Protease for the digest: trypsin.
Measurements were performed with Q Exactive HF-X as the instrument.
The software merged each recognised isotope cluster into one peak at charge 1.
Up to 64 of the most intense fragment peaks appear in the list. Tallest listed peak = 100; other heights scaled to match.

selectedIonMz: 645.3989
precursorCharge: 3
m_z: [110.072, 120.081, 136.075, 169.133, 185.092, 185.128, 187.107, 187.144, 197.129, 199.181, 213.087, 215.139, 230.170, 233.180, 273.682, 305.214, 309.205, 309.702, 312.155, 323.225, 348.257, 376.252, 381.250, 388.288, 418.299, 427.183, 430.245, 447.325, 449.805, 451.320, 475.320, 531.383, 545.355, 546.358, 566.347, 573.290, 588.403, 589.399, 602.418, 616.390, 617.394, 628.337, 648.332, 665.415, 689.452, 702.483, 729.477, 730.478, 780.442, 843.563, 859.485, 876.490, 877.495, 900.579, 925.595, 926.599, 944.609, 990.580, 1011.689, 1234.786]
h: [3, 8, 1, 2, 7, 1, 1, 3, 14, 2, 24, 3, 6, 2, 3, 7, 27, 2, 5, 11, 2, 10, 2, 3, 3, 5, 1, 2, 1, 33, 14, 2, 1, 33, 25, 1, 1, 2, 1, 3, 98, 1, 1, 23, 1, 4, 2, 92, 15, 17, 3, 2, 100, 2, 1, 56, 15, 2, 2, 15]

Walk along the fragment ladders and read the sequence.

The uncharged mass of the precursor at m/z 645.3989 (3+) is 1933.175 Da.

The y series goes from the C-terminus, and its starting value is water plus a proton (19.018):
y1 451.320: +432.302 = K(+304.21)
y2 566.347: +115.027 = D
y3 665.415: +99.068 = V
y4 780.442: +115.027 = D
y5 877.495: +97.053 = P
y6 990.580: +113.085 = L/I
From the final y ion to the whole peptide (MH+): 943.60 = a gap, left open

From the N-terminus, the b series, with one proton (1.007) as its origin:
b1 376.252: +375.245 = A with the terminal +304.21
b2 475.320: +99.068 = V
b3 546.358: +71.038 = A
b4 617.394: +71.036 = A
b5 730.478: +113.084 = L/I
b6 843.563: +113.085 = L/I
b7 944.609: +101.046 = T

We match the spectrum to [TMTpro]-AVAALLTIPDVDK[TMTpro], calculated mass 1933.175 Da. The ladders do not distinguish L from I.

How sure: very strong, 99%
Labelled peaks: 185.092 internal PD-CO; 185.128 internal AL; 187.144 internal LT-CO; 197.129 internal LT-H2O; 213.087 internal PD; 215.139 internal LT; 305.214 cleaved tag; 312.155 internal PDV; 348.257 a1; 376.252 b1; 427.183 internal PDVD; 430.245 y5-H2O^2+; 447.325 a2; 451.320 y1; 475.320 b2; 546.358 b3; 566.347 y2; 589.399 a4; 617.394 b4; 665.415 y3; 702.483 a5; 730.478 b5; 780.442 y4; 843.563 b6; 859.485 y5-H2O; 877.495 y5; 926.599 b7-H2O; 944.609 b7; 990.580 y6